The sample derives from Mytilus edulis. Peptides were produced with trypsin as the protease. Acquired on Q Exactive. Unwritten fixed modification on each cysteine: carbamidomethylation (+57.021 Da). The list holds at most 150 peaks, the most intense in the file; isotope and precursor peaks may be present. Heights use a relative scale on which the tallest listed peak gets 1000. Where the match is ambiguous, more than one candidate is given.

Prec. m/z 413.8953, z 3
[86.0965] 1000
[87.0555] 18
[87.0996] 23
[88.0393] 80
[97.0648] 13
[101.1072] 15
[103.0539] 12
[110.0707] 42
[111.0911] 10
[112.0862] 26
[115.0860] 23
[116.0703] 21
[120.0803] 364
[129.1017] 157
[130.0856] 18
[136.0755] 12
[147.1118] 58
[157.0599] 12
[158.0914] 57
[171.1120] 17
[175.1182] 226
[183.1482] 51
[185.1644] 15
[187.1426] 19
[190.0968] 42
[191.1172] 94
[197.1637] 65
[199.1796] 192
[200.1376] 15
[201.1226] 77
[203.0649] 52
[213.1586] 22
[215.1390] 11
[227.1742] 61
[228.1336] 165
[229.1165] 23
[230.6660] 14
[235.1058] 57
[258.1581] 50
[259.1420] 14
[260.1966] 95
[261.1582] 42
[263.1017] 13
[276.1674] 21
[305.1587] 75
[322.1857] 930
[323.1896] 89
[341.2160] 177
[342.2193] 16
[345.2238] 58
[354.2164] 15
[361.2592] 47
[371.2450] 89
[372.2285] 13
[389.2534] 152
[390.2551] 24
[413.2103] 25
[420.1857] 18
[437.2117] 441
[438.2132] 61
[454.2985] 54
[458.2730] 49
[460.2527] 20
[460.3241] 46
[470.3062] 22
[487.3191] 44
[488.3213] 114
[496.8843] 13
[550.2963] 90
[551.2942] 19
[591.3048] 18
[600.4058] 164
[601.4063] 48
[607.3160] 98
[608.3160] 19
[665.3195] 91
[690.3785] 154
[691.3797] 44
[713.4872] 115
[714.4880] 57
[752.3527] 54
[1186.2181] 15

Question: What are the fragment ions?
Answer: y1+ at 175.12, y2+ at 322.19, y3+ at 437.21, y4+ at 550.30, y5+ at 665.32, y6+ at 752.35, b2+ at 276.17, b3+ at 389.25, b4+ at 488.32, b6+ at 690.38, y1-NH3+ at 158.09, y2-NH3+ at 305.16, y3-NH3+ at 420.19, b2-H2O+ at 258.16, b2-NH3+ at 259.14, b3-H2O+ at 371.25, b3-NH3+ at 372.23, b4-H2O+ at 470.31, a1+ at 101.11, a3+ at 361.26, a4+ at 460.32, int(LV-CO) at 185.16, int(DI-CO) at 201.12, int(SD) at 203.06, int(LV) at 213.16, int(DI) at 229.12, int(DF-CO) at 235.11, int(FL) at 261.16, int(DF) at 263.10, immonium L/I at 86.10, immonium D at 88.04, immonium R-NH3 at 112.09, immonium F at 120.08, immonium L/I isotope at 87.10, y2+ isotope at 323.19, b3+ isotope at 390.26, y3+ isotope at 438.21, b6+ isotope at 691.38

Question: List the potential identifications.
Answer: KFLVSDIDFR
Posterior probability: 99%

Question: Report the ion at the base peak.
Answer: The peak at m/z 86.0965 comes from immonium L/I, that is, the immonium ion of leucine or isoleucine.

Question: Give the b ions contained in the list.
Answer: b2, b3, b4 and b6.